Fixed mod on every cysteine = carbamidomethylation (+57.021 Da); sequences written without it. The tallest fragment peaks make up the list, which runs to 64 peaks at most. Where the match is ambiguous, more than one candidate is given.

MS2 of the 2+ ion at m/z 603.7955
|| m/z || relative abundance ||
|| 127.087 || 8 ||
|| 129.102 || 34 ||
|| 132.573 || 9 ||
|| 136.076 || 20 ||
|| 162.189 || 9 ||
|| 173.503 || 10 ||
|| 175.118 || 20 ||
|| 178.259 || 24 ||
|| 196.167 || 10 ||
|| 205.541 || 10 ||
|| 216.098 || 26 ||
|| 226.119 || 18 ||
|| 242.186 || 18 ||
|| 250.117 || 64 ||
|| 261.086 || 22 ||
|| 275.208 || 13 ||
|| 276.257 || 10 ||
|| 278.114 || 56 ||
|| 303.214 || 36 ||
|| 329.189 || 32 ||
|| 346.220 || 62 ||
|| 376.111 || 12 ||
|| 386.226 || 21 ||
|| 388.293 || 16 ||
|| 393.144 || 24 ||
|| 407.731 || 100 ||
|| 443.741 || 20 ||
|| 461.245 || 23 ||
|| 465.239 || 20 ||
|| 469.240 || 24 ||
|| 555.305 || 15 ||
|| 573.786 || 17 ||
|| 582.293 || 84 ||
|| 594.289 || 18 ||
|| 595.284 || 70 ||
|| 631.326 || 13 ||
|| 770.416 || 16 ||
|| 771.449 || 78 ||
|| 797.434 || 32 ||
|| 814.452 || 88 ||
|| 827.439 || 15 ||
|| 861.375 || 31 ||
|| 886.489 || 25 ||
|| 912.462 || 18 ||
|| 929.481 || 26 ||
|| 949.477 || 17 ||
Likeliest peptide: NYDPQKDK(carb)R
Chance of being right: 0.90
Elemental formula: C50H79N17O18 | Calculated monoisotopic mass: 1205.5789 Da | Cleavages seen: 5 of 8 | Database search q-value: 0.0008 | Protein: Large ribosomal subunit protein uL1 (Rpl10a, P53026)
Annotation: 136.076: imm(Y); 175.118: y1; 226.119: internal-PQ; 250.117: a2; 261.086: b2-NH3; 278.114: b2; 329.189: y2-NH3; 346.220: y2; 376.111: b3-NH3; 393.144: b3; 407.731: y6++; 461.245: y3; 465.239: y7++; 469.240: internal-DPQK; 595.284: p-NH3++; 797.434: y6-NH3; 814.452: y6; 861.375: b7; 912.462: y7-NH3; 929.481: y7

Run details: Derived from Mus musculus. Conditions of this sample: material: liver; time: adult; extract: 80S ribosome (monosome) proteins. Proteolysis: trypsin. How were the spectra acquired? On Orbitrap Fusion Lumos, using HCD.